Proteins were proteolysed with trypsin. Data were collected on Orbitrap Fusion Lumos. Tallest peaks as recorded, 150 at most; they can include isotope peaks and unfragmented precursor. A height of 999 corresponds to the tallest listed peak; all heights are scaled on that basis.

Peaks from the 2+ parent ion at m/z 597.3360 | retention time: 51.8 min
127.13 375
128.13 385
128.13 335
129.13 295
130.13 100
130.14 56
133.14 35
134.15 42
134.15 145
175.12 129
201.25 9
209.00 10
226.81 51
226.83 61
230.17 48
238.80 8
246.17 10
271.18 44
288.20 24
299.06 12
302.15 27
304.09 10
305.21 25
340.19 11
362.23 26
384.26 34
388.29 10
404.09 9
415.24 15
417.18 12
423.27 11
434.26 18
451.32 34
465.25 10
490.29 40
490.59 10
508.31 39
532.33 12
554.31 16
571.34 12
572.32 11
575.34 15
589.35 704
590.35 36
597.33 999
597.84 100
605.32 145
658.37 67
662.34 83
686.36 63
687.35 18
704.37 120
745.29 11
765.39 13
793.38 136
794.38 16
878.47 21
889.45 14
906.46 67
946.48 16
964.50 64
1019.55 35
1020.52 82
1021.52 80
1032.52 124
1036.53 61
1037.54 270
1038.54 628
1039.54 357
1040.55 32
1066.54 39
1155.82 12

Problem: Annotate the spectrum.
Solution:
175.12: y1
288.20: y2
532.33: y4
589.35: y5
704.37: y6
362.23: b1
490.29: b2
605.32: b3
662.34: b4
793.38: b5
906.46: b6
1019.55: b7
271.18: y2-NH3
384.26: y3-NH3
572.32: y5-NH3
687.35: y6-NH3
765.39: a5
878.47: a6
597.33: prec²⁺
302.15: int. GML
304.09: int. N(deam)GM
415.24: int. GMLL
417.18: int. N(deam)GML
305.21: tag ion
127.13: reporter
128.13: reporter
128.13: reporter
129.13: reporter
130.13: reporter
130.14: reporter
133.14: reporter
134.15: reporter
134.15: reporter
590.35: y5 iso1
597.84: prec²⁺ iso1
794.38: b5 iso1

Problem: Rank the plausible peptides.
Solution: (tmtpro)-GQN(deam)GMLLR
Probability: 0.99

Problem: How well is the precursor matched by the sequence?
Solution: Expected m/z 597.3352; deviation +1.3 ppm.

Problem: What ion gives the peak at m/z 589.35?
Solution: m/z 589.35 corresponds to y5, i.e. the last 5 residues (GMLLR), charge 1+.

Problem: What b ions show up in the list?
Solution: b1, b2, b3, b4, b5, b6 and b7.

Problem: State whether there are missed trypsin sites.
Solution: None present.